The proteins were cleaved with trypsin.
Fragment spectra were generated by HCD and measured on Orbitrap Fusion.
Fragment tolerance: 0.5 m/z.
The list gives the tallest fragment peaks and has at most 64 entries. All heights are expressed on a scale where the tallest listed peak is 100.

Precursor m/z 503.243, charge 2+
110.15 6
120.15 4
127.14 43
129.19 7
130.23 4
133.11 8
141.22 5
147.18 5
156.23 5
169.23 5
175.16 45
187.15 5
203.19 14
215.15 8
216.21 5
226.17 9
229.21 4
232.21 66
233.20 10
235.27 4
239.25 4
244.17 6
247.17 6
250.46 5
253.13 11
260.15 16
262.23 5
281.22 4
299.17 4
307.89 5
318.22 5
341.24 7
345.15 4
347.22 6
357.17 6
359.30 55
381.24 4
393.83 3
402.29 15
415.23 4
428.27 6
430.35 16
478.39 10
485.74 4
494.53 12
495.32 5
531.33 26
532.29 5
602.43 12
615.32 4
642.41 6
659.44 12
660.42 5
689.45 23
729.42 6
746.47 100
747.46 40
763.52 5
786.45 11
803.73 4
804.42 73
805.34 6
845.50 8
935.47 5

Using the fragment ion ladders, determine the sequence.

With a charge of 2+, the precursor at m/z 503.243 amounts to 1004.471 Da as a neutral molecule.

y series, read from the C-terminus, beginning at water plus a proton (19.018):
y1 175.16: +156.14 = R
y3 345.15: +169.99 = a gap that could be A + V, or G + L/I
y4 402.29: +57.14 = G
y5 531.33: +129.04 = E
y6 659.44: +128.11 = K/Q
y7 746.47: +87.03 = S
y8 845.50: +99.03 = V
End of the y ladder to MH+: 159.98 = C(+57.02)

From the N-terminus, the b series, with one proton (1.007) as its origin:
b2 260.15: +259.14 = a gap that could be C(+57.02) + V, or K/Q + M
b3 347.22: +87.07 = S

What the steps support is C(+57.02)VS(K/Q)EG[169.99]R; they leave the rest open.

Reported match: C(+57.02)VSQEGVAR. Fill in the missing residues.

169.99: VA, 170.106 by calculation
The peptide's calculated mass is 1004.471 Da.

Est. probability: 99%
Assignments:
133.11 a1
175.16 y1
229.21 y2-NH3
232.21 a2
260.15 b2
345.15 y3
347.22 b3
402.29 y4
494.53 precursor-H2O(2+)
531.33 y5
532.29 y5 iso1
642.41 y6-NH3
659.44 y6
660.42 y6 iso1
729.42 y7-NH3
746.47 y7
747.46 y7 iso1
845.50 y8